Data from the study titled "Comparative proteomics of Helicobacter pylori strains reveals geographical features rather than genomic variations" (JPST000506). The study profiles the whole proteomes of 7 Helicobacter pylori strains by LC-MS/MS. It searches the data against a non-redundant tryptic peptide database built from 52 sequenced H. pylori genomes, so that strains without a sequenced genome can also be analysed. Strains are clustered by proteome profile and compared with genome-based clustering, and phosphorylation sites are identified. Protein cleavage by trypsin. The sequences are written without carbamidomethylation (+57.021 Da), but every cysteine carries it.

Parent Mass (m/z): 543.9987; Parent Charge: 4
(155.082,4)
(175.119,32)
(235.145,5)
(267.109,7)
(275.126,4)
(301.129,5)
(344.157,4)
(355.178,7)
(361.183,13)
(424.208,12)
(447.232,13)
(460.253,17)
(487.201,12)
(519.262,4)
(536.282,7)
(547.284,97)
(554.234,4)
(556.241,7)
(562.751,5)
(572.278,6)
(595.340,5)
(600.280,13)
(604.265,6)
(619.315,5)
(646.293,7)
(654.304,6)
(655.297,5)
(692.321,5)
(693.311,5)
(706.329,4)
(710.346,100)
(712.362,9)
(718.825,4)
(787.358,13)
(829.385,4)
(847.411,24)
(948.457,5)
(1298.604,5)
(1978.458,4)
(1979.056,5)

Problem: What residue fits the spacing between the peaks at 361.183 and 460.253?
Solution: With a residue mass of 99.068, valine (V) matches the gap of 99.070.

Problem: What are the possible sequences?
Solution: PGM[+15.9949]GQLHEGSNTTHYSVADR
Assignment confidence: firm
Not ruled out: none close

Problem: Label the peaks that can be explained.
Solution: 155.082 -> b2 | 175.119 -> y1 | 267.109 -> internal HE | 301.129 -> internal HY | 344.157 -> y3-NH3 | 361.183 -> y3 | 424.208 -> y7 2+ | 460.253 -> y4 | 487.201 -> b5 | 536.282 -> b6-CH4SO | 547.284 -> y5 | 554.234 -> b11-NH3 2+ | 562.751 -> b11 2+ | 600.280 -> b6 | 604.265 -> b12-H2O 2+ | 654.304 -> y12 2+ | 693.311 -> y6-NH3 | 710.346 -> y6 | 718.825 -> y13 2+ | 787.358 -> y14 2+ | 829.385 -> y7-H2O | 847.411 -> y7 | 948.457 -> y8

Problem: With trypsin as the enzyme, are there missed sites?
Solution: Missed cleavages: none.